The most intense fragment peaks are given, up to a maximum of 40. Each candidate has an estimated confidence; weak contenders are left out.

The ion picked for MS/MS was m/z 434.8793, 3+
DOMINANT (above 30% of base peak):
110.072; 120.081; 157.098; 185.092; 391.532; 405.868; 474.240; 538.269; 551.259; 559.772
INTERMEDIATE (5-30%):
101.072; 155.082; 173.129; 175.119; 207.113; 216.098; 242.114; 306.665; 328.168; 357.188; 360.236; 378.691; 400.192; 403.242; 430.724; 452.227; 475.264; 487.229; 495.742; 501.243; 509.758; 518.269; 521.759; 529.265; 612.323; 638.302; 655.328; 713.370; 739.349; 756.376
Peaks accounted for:
H immonium: 110.072
F immonium: 120.081
internal PG: 155.082
a2: 157.098
y1: 175.119
b2: 185.092
internal GAS: 216.098
b3: 242.114
y5^2+: 328.168
y6^2+: 378.691
y3: 403.242
y11^3+: 405.868
y7^2+: 452.227
y8-17^2+: 487.229
y8^2+: 495.742
y4-17: 501.243
y4: 518.269
y10-17^2+: 551.259
y10^2+: 559.772
y5-17: 638.302
y5: 655.328
y6-17: 739.349
y6: 756.376
Interpretation: SPGASFTHDK(carb)GR
Assignment confidence: moderate
Alternatives: (carb)-SPGASFTHDKGR (very weak)
Localization is not certain.
Precursor neutral mass: 1301.616 Da

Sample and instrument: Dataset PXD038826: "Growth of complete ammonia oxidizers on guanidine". Organism of origin: Candidatus Nitrospira inopinata. Cells lysed in urea/thiourea, reduced with DTT, alkylated with iodoacetamide, trypsin digested, desalted on C18 ZipTips; nanoLC-MS on Q Exactive HF, Orbitrap MS 350-1550 m/z at 120,000 resolution. The digesting enzyme was trypsin. Tandem mass spectra were obtained on Q Exactive HF by means of HCD fragmentation.